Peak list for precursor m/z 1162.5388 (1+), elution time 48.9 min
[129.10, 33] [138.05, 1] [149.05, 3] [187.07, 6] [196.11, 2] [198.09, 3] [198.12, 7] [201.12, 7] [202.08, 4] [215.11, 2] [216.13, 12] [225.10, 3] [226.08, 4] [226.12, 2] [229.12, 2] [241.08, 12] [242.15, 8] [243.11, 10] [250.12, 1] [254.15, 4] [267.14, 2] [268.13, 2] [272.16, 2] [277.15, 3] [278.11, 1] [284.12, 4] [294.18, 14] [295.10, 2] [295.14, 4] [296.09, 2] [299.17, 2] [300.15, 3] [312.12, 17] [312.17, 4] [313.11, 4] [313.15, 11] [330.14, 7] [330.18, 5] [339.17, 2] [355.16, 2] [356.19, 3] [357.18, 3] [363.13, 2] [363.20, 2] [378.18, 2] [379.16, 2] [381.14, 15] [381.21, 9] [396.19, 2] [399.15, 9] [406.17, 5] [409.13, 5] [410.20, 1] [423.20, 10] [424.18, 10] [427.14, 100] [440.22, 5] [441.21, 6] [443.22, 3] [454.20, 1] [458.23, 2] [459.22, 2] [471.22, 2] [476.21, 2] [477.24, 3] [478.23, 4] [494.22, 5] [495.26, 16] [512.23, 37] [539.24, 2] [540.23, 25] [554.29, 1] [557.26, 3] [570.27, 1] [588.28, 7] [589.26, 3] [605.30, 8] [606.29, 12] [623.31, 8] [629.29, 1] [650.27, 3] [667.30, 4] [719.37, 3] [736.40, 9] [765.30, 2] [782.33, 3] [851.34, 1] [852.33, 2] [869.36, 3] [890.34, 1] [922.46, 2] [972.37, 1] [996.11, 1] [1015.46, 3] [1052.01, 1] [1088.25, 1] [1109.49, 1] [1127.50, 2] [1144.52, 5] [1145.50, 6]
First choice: [-17.0265]-QEADIQNSKF (confidence 99%)
Precursor mass error: +1.1 ppm
Matched intensity: 66%
Backbone bonds with an ion: 7 of 9
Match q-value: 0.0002
Protein's organism: Homo sapiens
Observed mass: 1161.532 Da
Assigned peaks: y2+ 294.18 | y3+ 381.21 | y4+ 495.26 | y5+ 623.31 | y6+ 736.40 | y8+ 922.46 | b2+ 241.08 | b3+ 312.12 | b4+ 427.14 | b5+ 540.23 | b7+ 782.33 | b8+ 869.36 | y3-H2O+ 363.20 | y4-H2O+ 477.24 | y5-H2O+ 605.30 | y5-NH3+ 606.29 | y6-NH3+ 719.37 | b6-H2O+ 650.27 | b7-NH3+ 765.30 | b8-H2O+ 851.34 | b8-NH3+ 852.33 | a3+ 284.12 | a4+ 399.15 | a5+ 512.23 | prec-H2O+ 1144.52 | prec-NH3+ 1145.50 | internal-AD 187.07 | internal-SK-H2O 198.12 | internal-DI-CO 201.12 | internal-NS 202.08 | internal-QN-CO 215.11 | internal-SK 216.13 | internal-DI 229.12 | internal-IQ 242.15 | internal-QN 243.11 | internal-ADI 300.15 | internal-NSK-H2O 312.17 | internal-QNS 330.14 | internal-NSK 330.18 | internal-IQN 356.19 | internal-DIQ 357.18 | internal-IQNS 443.22 | internal-QNSK 458.23 | internal-DIQN 471.22

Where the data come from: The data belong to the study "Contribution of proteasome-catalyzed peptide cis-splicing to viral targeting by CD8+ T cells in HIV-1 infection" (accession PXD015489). Organism: Homo sapiens. Recorded for this sample: strain: C8166; material: T cell line cells; treatment: uninfected; extract: HLA class I-bound peptides (W6/32 immunoprecipitation). The peptides were analyzed without enzymatic digestion. Note that the instrument was Orbitrap Fusion Lumos.